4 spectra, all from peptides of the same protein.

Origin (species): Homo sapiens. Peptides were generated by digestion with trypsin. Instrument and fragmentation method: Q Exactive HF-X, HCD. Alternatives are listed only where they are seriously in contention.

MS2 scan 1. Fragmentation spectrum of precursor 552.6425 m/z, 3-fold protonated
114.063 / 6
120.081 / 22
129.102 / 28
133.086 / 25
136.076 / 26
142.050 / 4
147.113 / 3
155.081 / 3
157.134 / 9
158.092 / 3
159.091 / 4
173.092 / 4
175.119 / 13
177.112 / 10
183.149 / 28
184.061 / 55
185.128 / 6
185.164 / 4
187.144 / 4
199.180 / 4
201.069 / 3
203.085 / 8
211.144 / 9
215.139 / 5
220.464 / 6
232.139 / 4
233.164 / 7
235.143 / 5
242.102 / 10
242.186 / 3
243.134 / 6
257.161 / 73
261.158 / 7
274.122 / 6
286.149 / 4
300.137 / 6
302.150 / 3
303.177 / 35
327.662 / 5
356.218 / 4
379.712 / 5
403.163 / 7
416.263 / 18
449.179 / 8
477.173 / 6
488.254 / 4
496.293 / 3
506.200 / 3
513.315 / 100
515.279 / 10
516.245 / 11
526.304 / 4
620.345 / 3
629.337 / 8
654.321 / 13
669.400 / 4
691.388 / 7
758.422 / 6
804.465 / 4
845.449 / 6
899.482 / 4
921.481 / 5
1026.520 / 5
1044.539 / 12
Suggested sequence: GCLELIKETGVPIAGR
Chance of being right: 99%
Interpreted peaks:
- 175.119: y1
- 232.139: y2
- 303.177: y3
- 416.263: y4
- 513.315: y5
- 257.161: y5^2+
- 669.400: y7
- 899.482: y9
- 274.122: b3
- 403.163: b4
- 516.245: b5
- 629.337: b6
- 1044.539: b10
- 158.092: y1-17
- 286.149: y3-17
- 496.293: y5-17
- 1026.520: b10-18
- 488.254: a5
- 157.134: internal IA-28
- 183.149: internal PI-28
- 185.128: internal IA
- 211.144: internal PI
- 215.139: internal LE-28
- 242.186: internal IK
- 243.134: internal LE
- 356.218: internal LEL

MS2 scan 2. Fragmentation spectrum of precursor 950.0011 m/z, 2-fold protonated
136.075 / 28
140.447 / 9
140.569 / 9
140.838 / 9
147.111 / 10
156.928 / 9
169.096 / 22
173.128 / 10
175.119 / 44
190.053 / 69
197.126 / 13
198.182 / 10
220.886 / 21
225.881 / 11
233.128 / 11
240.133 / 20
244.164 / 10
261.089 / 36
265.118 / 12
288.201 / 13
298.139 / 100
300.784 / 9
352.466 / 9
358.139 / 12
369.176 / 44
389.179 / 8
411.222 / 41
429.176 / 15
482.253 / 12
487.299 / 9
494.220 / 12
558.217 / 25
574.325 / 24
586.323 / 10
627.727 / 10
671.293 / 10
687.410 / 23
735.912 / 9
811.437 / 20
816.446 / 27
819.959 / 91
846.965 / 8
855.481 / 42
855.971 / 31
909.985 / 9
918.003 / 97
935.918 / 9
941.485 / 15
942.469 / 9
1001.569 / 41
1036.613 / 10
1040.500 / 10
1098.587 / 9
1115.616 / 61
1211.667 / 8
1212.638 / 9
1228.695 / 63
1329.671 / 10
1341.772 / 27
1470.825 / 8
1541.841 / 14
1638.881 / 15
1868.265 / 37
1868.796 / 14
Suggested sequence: [Acetyl]-M[Oxidation]APAEILNGKEISAQIR
Chance of being right: 99%
Interpreted peaks:
- 175.119: y1
- 288.201: y2
- 487.299: y4
- 574.325: y5
- 687.410: y6
- 816.446: y7
- 1001.569: y9
- 1115.616: y10
- 1228.695: y11
- 1341.772: y12
- 1470.825: y13
- 735.912: y13^2+
- 1541.841: y14
- 1638.881: y15
- 819.959: y15^2+
- 855.481: y16^2+
- 190.053: b1
- 261.089: b2
- 358.139: b3
- 429.176: b4
- 558.217: b5
- 671.293: b6
- 1098.587: y10-17
- 1211.667: y11-17
- 811.437: y15-17^2+
- 846.965: y16-17^2+
- 494.220: b5-64
- 918.003: precursor-64^2+
- 941.485: precursor-17^2+
- 169.096: internal AP
- 240.133: internal APA
- 298.139: internal PAE
- 369.176: internal APAE
- 411.222: internal PAEI

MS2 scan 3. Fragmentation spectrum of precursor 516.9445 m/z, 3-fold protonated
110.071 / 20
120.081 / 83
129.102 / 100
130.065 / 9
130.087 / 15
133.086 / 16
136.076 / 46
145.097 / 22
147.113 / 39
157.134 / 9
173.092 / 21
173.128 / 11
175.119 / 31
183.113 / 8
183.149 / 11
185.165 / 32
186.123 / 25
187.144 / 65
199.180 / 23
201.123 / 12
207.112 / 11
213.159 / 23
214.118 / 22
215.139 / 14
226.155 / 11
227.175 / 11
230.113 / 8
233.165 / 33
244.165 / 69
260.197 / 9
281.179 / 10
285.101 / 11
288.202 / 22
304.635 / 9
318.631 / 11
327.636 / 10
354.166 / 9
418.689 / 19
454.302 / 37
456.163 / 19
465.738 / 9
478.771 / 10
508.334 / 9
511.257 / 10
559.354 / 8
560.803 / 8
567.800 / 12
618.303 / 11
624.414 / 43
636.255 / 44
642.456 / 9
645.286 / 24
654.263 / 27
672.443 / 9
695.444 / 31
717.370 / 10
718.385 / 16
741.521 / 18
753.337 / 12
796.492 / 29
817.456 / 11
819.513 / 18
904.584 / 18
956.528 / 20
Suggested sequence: M[Oxidation]HGGGPTVTAGLPLPK
Chance of being right: 99%
Interpreted peaks:
- 147.113: y1
- 244.165: y2
- 454.302: y4
- 695.444: y7
- 796.492: y8
- 285.101: b2
- 456.163: b5
- 654.263: b7
- 327.636: b7^2+
- 753.337: b8
- 129.102: y1-18
- 130.087: y1-17
- 226.155: y2-18
- 636.255: b7-18
- 318.631: b7-18^2+
- 418.689: b9-18^2+
- 230.113: internal TAG
- 110.071: imm. H

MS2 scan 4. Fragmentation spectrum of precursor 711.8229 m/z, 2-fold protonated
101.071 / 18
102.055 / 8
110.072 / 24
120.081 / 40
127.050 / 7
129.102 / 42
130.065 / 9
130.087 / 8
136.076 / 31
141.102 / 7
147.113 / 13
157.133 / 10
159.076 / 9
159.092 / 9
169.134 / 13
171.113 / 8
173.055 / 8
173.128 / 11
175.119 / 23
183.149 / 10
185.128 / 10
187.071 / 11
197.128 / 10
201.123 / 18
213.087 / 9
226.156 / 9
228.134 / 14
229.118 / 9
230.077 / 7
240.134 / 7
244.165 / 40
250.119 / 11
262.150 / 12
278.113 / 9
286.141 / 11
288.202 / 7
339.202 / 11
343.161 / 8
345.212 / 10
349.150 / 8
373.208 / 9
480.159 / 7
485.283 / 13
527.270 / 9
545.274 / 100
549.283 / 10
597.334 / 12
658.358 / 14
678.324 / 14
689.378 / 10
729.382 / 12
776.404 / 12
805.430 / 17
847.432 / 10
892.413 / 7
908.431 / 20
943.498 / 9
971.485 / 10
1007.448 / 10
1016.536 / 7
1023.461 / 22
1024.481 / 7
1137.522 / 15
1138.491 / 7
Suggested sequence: GDLNDCFIPCTPK
Chance of being right: 99%
Interpreted peaks:
- 147.113: y1
- 244.165: y2
- 345.212: y3
- 545.274: y5
- 658.358: y6
- 805.430: y7
- 908.431: y8
- 1023.461: y9
- 173.055: b2
- 286.141: b3
- 129.102: y1-18
- 130.087: y1-17
- 226.156: y2-18
- 343.161: internal DLN
- 120.081: imm. F

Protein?
C-1-tetrahydrofolate synthase, cytoplasmic (MTHFD1, P11586).

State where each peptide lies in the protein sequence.
MAPAEILNGKEISAQIR (1-17), GDLNDCFIPCTPK (138-150), GCLELIKETGVPIAGR (151-166), MHGGGPTVTAGLPLPK (706-721).

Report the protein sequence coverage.
The peptides include 62 of the 935 residues of the protein (7%).